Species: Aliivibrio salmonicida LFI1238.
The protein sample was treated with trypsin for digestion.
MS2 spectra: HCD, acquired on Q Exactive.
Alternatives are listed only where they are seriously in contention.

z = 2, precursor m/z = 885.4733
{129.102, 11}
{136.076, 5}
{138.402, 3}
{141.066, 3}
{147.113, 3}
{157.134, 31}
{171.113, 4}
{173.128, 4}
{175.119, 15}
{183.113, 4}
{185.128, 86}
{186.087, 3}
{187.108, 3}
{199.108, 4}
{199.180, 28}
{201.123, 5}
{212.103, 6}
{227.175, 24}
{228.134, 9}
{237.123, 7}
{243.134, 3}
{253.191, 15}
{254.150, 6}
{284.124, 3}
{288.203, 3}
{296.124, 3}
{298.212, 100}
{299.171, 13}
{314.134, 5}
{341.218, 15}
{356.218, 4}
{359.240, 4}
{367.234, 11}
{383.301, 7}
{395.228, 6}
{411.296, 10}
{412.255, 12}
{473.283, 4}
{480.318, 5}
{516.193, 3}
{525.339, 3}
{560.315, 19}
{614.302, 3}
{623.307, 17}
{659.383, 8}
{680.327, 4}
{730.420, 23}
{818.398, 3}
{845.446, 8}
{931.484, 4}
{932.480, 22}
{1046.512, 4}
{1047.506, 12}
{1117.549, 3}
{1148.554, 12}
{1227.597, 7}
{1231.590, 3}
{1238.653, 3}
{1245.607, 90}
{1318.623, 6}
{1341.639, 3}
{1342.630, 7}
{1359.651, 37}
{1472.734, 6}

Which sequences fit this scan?
1. AILINPTDSDAVSNAIR | confident, 99%

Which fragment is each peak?
175.119,y1+
288.203,y2+
359.240,y3+
473.283,y4+
560.315,y5+
659.383,y6+
730.420,y7+
845.446,y8+
932.480,y9+
1047.506,y10+
1148.554,y11+
1245.607,y12+
623.307,y12++
1359.651,y13+
680.327,y13++
1472.734,y14+
185.128,b2+
298.212,b3+
411.296,b4+
525.339,b5+
1227.597,y12-H2O+
614.302,y12-H2O++
1341.639,y13-H2O+
1342.630,y13-NH3+
157.134,a2+
383.301,a4+
171.113,AV internal
186.087,NA internal
187.108,VS internal
199.108,PT internal
199.180,IL-CO internal
212.103,NP internal
227.175,IL internal
228.134,IN internal
296.124,PTD-H2O internal
299.171,NAI internal
314.134,PTD internal
341.218,LIN internal
516.193,PTDSD internal